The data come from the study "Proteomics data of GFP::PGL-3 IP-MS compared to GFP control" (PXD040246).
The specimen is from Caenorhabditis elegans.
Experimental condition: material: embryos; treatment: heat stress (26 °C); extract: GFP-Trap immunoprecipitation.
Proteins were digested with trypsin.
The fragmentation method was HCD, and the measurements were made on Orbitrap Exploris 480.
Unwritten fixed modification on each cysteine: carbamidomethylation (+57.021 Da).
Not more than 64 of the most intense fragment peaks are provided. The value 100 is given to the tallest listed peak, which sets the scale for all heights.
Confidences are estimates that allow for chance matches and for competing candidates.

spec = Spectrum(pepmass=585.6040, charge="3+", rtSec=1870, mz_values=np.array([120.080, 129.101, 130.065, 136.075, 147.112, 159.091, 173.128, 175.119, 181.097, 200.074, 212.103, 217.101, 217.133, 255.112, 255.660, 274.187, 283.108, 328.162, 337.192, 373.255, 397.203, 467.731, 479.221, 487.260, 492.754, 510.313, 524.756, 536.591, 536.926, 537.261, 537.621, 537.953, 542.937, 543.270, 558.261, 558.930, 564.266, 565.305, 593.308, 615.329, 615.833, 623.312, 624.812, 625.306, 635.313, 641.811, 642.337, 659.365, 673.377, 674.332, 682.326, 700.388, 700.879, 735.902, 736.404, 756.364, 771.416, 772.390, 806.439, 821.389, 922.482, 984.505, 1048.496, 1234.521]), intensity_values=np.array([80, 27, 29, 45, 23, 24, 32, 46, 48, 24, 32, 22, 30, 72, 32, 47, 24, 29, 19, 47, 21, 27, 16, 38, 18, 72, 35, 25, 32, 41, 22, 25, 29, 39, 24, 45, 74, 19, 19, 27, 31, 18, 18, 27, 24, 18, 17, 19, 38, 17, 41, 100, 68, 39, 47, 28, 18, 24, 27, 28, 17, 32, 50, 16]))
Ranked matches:
1. M(ox)PFDTVNNM(ox)YHVVR [0.99]
Molecular formula: C76H115N21O23S2 | Error: -0.8 ppm | Bond coverage: 10 of 13 | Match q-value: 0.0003 | Protein: Tyramine beta-hydroxylase (tbh-1, Q9XTQ6) | Location: 285-298 | Taxon: Caenorhabditis elegans | Observed mass: 1753.790 Da | Order not shown by the fragments: P2-F3, T5-V6, N8-M9
Fragment ions:
175.119	y_1
274.187	y_2
373.255	y_3
510.313	y_4
255.660	y_4 2+
673.377	y_5
337.192	y_5 2+
467.731	y_7 2+
1048.496	y_8
524.756	y_8 2+
624.812	y_10 2+
682.326	y_11 2+
536.591	y_13 3+
984.505	y_8-CH4SO
492.754	y_8-CH4SO 2+
181.097	b_2-CH4SO
328.162	b_3-CH4SO
217.101	a_2
120.080	imm. F
136.075	imm. Y
536.926	y_13 3+ iso1
537.261	y_13 3+ iso2